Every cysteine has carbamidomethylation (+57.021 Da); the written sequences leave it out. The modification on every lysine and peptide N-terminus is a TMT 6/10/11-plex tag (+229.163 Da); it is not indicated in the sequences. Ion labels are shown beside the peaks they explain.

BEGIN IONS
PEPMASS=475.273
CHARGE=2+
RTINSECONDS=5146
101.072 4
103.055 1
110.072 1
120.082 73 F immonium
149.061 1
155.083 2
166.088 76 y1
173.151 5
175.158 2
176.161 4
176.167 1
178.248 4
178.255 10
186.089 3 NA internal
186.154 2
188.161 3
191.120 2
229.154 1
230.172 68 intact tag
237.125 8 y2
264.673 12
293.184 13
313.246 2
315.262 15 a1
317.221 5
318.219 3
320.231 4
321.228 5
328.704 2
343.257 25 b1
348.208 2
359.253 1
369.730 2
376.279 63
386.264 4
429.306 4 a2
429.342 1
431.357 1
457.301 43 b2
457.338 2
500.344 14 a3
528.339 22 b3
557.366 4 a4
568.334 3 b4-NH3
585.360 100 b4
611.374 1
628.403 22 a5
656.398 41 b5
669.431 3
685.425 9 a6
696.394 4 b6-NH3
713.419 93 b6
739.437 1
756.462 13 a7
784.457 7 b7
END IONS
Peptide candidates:
1) INAGAGAF (prob. 0.99)
Molecular formula: C40[13C]4H69N10[15N]O12 | Bond coverage: 7 of 7 | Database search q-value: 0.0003 | Protein: NADH dehydrogenase (Quinone) (Dhaf_1397, B8FNS8) | Protein positions: 275-282

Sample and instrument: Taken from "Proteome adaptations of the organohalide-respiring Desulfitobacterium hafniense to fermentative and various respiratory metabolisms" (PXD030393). Taxonomy: Desulfitobacterium hafniense DCB-2. Sample details: strain: DCB-2; material: cells; extract: OFF-Gel peptide fraction; fraction: 03. Enzyme used for proteolysis: trypsin. MS instrument: Orbitrap Fusion Lumos | fragmentation: HCD.